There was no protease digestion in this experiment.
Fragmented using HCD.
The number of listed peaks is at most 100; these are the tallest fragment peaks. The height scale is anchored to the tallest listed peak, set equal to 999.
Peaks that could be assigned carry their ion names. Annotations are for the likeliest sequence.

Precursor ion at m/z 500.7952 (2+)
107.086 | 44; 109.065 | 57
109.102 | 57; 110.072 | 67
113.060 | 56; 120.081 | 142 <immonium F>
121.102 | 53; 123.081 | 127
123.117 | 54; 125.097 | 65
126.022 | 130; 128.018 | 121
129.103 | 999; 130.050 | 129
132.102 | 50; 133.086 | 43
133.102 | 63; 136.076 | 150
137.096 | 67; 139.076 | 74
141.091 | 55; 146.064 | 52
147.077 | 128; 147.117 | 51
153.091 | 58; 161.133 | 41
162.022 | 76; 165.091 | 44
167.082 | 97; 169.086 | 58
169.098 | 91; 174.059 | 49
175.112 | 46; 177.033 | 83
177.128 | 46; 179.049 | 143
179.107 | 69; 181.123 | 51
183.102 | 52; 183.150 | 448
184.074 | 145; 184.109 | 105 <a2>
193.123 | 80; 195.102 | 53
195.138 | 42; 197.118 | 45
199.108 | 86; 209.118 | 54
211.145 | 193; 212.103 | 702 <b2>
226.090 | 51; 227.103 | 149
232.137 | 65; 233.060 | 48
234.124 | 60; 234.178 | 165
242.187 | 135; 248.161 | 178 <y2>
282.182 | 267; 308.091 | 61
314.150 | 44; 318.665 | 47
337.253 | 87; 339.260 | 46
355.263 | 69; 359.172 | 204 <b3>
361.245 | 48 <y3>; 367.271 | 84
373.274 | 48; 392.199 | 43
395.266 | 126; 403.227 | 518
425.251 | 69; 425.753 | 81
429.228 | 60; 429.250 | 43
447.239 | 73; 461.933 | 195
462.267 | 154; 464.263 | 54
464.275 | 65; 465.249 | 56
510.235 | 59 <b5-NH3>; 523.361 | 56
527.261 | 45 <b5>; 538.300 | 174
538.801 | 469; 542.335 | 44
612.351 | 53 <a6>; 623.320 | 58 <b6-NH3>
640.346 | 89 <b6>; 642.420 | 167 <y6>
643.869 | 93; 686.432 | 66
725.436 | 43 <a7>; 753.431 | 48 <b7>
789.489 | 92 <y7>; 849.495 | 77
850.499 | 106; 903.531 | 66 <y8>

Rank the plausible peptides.
PNFPALLKT (high)